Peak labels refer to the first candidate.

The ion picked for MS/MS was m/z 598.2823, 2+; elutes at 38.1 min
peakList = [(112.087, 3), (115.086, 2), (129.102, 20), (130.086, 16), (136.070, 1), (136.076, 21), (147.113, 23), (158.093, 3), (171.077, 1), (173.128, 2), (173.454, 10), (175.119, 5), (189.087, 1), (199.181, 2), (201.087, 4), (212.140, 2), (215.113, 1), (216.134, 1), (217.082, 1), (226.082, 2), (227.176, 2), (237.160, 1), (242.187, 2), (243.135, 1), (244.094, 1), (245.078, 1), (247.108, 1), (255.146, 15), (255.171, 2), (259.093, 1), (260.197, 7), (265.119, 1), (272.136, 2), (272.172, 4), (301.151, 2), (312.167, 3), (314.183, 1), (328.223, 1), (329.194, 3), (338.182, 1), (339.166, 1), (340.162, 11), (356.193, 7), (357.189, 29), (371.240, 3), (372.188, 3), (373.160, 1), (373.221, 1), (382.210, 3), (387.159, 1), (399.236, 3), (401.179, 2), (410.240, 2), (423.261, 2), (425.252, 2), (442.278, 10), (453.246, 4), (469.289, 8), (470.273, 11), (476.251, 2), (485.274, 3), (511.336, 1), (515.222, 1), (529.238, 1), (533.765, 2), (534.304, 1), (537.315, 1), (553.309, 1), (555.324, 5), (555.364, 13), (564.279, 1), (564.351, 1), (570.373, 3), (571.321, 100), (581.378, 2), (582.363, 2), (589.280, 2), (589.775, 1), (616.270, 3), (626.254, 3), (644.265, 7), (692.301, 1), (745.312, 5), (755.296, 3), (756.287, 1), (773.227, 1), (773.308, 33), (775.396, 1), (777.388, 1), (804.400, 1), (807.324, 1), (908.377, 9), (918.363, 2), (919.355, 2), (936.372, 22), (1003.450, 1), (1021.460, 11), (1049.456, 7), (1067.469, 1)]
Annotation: 112.087 Imm-R-NH3 | 129.102 y1-H2O | 130.086 y1-NH3 | 136.076 Imm-Y | 147.113 y1 | 217.082 a2 | 242.187 y2-H2O | 245.078 b2 | 260.197 y2 | 387.159 b6++ | 401.179 b3 | 423.261 y3 | 476.251 y7++ | 515.222 b4 | 529.238 internal RNEE | 533.765 y8++ | 589.280 parent-H2O++ | 589.775 parent-NH3++ | 616.270 a5 | 626.254 b5-H2O | 644.265 b5 | 745.312 a6 | 755.296 b6-H2O | 756.287 b6-NH3 | 773.308 b6 | 777.388 y6-H2O | 908.377 a7 | 918.363 b7-H2O | 936.372 b7 | 1021.460 a8 | 1049.456 b8
Match: EDRNEEYLK - 0.99
Precursor error: -1.4 ppm; Bond coverage: 8 of 8; Protein match: Aspartate--ammonia ligase (asnA, P58824); Protein positions: 127-135; Residues whose order the peaks leave open: none

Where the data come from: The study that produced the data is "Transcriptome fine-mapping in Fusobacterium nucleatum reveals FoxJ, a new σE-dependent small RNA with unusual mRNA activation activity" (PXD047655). Organism of origin: Fusobacterium nucleatum subsp. nucleatum ATCC 23726. Recorded for this sample: strain: ATCC 23726; material: cells; genome: NZ_CP028109.1. Cleaved with trypsin. The instrument in this experiment was Orbitrap Fusion; ions were fragmented by HCD.